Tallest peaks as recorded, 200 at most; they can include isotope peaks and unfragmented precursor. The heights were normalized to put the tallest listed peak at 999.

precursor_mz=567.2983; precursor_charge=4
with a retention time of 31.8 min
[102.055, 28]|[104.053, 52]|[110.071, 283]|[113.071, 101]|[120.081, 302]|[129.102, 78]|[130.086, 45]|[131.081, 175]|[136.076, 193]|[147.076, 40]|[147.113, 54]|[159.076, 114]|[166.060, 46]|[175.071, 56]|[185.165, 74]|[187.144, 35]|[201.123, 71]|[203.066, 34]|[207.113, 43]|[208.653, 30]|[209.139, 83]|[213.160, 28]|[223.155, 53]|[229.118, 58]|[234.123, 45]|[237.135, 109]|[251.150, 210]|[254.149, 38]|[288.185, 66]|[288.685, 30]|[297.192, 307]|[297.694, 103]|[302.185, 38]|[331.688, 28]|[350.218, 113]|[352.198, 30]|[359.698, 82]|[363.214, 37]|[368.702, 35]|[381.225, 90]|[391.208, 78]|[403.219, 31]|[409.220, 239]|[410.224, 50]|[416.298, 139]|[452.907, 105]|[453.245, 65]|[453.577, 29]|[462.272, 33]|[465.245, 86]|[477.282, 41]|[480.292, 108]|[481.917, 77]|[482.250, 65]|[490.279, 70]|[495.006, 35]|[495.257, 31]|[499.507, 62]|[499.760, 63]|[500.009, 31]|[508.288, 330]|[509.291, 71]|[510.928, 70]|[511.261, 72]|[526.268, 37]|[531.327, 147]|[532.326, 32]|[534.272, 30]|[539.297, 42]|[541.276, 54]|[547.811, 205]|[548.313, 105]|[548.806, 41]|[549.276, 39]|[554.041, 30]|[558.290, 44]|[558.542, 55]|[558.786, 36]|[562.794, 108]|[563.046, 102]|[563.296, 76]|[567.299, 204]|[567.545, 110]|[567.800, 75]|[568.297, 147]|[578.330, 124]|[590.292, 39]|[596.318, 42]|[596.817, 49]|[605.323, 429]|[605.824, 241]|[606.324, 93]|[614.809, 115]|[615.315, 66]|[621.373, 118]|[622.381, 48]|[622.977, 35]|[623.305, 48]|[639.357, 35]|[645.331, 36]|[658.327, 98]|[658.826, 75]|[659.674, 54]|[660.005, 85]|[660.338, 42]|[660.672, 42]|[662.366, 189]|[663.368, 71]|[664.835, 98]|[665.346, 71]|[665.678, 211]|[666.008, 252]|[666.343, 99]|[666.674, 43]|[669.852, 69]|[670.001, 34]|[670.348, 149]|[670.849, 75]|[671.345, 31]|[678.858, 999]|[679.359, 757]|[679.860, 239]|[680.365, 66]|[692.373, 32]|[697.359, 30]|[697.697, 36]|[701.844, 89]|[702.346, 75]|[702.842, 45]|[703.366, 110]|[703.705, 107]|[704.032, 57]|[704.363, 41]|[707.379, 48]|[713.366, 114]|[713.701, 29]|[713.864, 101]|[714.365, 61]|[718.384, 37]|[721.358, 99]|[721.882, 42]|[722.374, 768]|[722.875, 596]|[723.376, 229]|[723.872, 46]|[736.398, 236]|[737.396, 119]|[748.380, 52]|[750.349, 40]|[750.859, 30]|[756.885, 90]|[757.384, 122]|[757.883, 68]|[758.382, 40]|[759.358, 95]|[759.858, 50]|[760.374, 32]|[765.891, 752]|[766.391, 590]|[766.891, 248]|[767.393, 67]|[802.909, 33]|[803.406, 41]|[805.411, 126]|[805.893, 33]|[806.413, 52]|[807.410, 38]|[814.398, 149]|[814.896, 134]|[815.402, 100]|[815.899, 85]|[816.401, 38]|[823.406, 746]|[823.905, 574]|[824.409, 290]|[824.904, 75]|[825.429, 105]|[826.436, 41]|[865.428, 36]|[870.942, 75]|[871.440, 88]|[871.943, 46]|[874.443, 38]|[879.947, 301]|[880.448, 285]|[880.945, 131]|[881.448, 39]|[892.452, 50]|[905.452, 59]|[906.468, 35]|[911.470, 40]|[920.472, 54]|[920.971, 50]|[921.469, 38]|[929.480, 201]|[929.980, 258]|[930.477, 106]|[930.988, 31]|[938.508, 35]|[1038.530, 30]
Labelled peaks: y1 (147.11), y3 (416.30), y3^2+ (208.65), y4 (531.33), y5 (662.37), y5^2+ (331.69), y6 (825.43), y7 (938.51), y8^2+ (547.81), y9^2+ (605.32), y10^2+ (678.86), y10^3+ (452.91), y11^2+ (722.37), y11^3+ (481.92), y12^2+ (765.89), y12^3+ (510.93), y13^2+ (823.41), y13^3+ (549.28), y14^2+ (879.95), y15^2+ (929.48), y16^3+ (665.68), y16^4+ (499.51), y17^3+ (703.37), b2 (159.08), b4 (409.22), b5 (508.29), b6 (621.37), b7 (736.40), b7^2+ (368.70), b12^2+ (664.84), b14^2+ (802.91), y1-18 (129.10), y1-17 (130.09), y8-17^2+ (539.30), y9-18^2+ (596.32), y9-17^2+ (596.82), y10-18^2+ (669.85), y10-17^2+ (670.35), y11-18^2+ (713.37), y12-18^2+ (756.89), y12-17^2+ (757.38), y13-18^2+ (814.40), y14-18^2+ (870.94), y14-17^2+ (871.44), y15-18^2+ (920.47), b3-18 (254.15), b4-18 (391.21), b5-18 (490.28), b6-18^2+ (302.19), b7-18 (718.38), b7-18^2+ (359.70), b9-18 (892.45), a2 (131.08), a4 (381.23), a5 (480.29), parent-18^4+ (562.79), parent-17^4+ (563.05), parent^4+ (567.30), internal-SS-28 (147.08), internal-SS (175.07), internal-VL-28 (185.17), internal-LD-28 (201.12), internal-DS (203.07), internal-HV-28 (209.14), internal-VL (213.16), internal-LH-28 (223.16), internal-LD (229.12), internal-HV (237.14), internal-LH (251.15), internal-LHV (350.22), internal-TLH (352.20), internal-HVLD (465.25), immonium M (104.05), immonium H (110.07), immonium F (120.08), immonium Y (136.08), b4 iso1 (410.22), y10^3+ iso1 (453.25), y10^3+ iso2 (453.58), y11^3+ iso1 (482.25), y16^4+ iso1 (499.76), y16^4+ iso2 (500.01), b5 iso1 (509.29), y12^3+ iso1 (511.26), y4 iso1 (532.33), y8^2+ iso1 (548.31), parent-17^4+ iso1 (563.30), parent^4+ iso1 (567.55), parent^4+ iso2 (567.80), y9^2+ iso1 (605.82), y9^2+ iso2 (606.32), b6 iso1 (622.38), y5 iso1 (663.37), y16^3+ iso1 (666.01), y16^3+ iso2 (666.34), y16^3+ iso3 (666.67), y10-17^2+ iso1 (670.85), y10-17^2+ iso2 (671.35), y10^2+ iso1 (679.36), y10^2+ iso2 (679.86), y10^2+ iso3 (680.37), y17^3+ iso1 (703.71), y11-18^2+ iso1 (713.86), y11-18^2+ iso2 (714.37), y11^2+ iso1 (722.88), y11^2+ iso2 (723.38), y11^2+ iso3 (723.87), b7 iso1 (737.40), y12-17^2+ iso1 (757.88), y12-17^2+ iso2 (758.38), y12^2+ iso1 (766.39), y12^2+ iso2 (766.89), y12^2+ iso3 (767.39), b14^2+ iso1 (803.41), y13-18^2+ iso1 (814.90), y13-18^2+ iso2 (815.40), y13-18^2+ iso3 (815.90), y13^2+ iso1 (823.91), y13^2+ iso2 (824.41), y13^2+ iso3 (824.90), y6 iso1 (826.44), y14-17^2+ iso1 (871.94), y14^2+ iso1 (880.45), y14^2+ iso2 (880.95), y14^2+ iso3 (881.45), y15-18^2+ iso1 (920.97), y15-18^2+ iso2 (921.47), y15^2+ iso1 (929.98), y15^2+ iso2 (930.48)
Rank 1: GTLHVLDSSFDRIYMDRLK, probability 99%
Mods: none; Mass error: +2.9 ppm; Matched intensity: 82%; Cleavages seen: 16 of 18; From protein: Phosphoglucomutase/phosphomannomutase alpha/beta/alpha domain I (Amuc_0155, B2ULV5); Location: 245-263; Organism: Akkermansia muciniphila; Observed mass: 2265.164 Da; Order not fixed by the main ion series: G1-T2, R17-L18

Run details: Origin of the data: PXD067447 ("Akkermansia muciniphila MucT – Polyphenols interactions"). The analysed material came from Akkermansia muciniphila ATCC BAA-835. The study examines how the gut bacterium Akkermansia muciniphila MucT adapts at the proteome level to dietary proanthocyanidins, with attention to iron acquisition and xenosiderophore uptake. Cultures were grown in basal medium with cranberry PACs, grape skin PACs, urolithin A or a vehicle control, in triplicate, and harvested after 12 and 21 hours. The digest was prepared with trypsin. MS/MS on Orbitrap Exploris 480, fragmentation by HCD.